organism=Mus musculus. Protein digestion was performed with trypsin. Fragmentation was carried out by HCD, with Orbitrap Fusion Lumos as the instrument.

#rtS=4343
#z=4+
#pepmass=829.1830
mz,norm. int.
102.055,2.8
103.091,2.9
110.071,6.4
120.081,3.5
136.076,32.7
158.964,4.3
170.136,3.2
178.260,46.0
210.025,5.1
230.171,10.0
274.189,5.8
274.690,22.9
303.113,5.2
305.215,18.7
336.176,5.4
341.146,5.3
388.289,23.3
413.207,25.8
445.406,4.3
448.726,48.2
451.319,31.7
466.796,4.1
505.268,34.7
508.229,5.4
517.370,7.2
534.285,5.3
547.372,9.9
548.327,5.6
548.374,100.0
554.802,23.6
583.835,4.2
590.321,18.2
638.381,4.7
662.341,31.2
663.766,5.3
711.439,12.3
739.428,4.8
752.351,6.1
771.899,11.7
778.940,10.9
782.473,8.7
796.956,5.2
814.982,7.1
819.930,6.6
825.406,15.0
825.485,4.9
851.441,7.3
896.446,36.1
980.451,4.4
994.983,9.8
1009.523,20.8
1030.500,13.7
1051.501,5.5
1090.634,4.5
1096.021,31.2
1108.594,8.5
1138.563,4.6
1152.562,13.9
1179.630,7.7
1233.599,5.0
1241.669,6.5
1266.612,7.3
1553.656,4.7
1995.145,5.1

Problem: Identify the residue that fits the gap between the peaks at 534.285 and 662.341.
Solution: The residue mass of glutamine (Q) is 128.059, which matches the gap of 128.056.

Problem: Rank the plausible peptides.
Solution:
1. (+304.21)-DGGQYALVAAC(+57.02)AAGGQGHAMIVEAYPK(+304.21): secure

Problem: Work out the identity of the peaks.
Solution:
102.055: imm(E)
110.071: imm(H)
136.076: imm(Y)
274.690: y2^2
303.113: int. AAC(+57.02)
305.215: intact tag
451.319: y1
534.285: b3
548.374: y2
662.341: b4
711.439: y3
782.473: y4
825.406: b5
896.446: b6
994.983: b18^2
1009.523: b7
1030.500: b19^2
1096.021: b20^2
1108.594: b8
1152.562: b21^2
1179.630: b9
1266.612: b23^2